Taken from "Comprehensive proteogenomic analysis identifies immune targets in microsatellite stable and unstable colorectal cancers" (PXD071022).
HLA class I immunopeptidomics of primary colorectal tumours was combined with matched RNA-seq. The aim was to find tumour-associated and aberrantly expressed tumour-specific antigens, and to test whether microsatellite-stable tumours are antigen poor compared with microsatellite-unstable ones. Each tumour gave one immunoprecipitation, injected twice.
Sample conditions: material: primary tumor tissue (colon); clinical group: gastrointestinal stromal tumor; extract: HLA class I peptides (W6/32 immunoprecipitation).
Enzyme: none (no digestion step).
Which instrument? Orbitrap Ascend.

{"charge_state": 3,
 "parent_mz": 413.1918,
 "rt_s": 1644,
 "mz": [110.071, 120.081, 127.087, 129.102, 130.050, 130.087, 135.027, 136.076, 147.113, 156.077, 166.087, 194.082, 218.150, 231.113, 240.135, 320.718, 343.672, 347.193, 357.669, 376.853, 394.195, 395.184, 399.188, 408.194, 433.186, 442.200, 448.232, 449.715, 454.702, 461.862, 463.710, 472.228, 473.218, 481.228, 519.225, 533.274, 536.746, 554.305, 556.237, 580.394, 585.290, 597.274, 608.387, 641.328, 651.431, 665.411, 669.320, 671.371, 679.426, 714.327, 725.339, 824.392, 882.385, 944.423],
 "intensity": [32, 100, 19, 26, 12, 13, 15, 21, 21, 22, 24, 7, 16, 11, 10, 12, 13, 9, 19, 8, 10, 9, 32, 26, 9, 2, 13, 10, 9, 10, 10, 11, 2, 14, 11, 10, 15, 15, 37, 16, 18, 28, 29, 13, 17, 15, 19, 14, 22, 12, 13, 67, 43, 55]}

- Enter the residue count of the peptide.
  Number of residues: 9.

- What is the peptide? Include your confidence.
  YQRHETEQF - secure

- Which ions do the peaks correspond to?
  immonium H 110.071; immonium F 120.081; immonium Y 136.076; y1 166.087; b5^2 357.669; b6-H2O^2 399.188; b6^2 408.194; b3 448.232; b7-H2O^2 463.710; b8^2 536.746; b4 585.290; b5 714.327; b7 944.423

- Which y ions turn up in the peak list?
  y1.

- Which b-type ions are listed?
  b3, b4, b5, b6, b7 and b8.

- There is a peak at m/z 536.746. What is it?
  The ion at m/z 536.746 is b8^2, corresponding to the first 8 residues (YQRHETEQ), charge 2+.